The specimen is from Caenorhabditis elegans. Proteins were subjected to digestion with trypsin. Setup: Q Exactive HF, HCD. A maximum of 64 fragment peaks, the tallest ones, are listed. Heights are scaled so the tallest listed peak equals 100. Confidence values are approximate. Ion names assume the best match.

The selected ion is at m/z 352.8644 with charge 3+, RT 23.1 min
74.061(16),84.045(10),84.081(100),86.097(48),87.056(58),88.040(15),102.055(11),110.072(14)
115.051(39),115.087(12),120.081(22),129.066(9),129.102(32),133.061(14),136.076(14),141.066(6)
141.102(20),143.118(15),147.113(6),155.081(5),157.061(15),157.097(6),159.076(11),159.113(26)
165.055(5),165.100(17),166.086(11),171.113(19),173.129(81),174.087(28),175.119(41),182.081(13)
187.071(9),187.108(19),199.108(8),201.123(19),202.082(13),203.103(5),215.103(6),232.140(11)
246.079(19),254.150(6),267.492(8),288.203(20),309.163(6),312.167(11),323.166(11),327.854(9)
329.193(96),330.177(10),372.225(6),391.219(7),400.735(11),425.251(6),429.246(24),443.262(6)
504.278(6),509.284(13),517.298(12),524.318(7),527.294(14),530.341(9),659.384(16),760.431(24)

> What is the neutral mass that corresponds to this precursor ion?
1055.571 Da, where the mass equals 3 times (m/z − 1.00728).

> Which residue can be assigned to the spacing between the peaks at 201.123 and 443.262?
The residue mass of lysine (K) with a diglycine remnant of ubiquitin is 242.138, which matches the gap of 242.139.

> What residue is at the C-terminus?
Arginine, symbol R.

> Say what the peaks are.
175.119  y1
232.140  y2
329.193  y3
165.100  y3++
527.294  y5
201.123  b2
443.262  b3
312.167  y3-NH3
509.284  y5-H2O
425.251  b3-H2O
173.129  a2
74.061  immonium T
86.097  immonium L/I

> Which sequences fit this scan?
SLK[GG]SPTPGR
Estimated probability: 0.99

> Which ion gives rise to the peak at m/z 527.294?
Assignment for m/z 527.294: y5, i.e. the last 5 residues (PTPGR), charge 1+.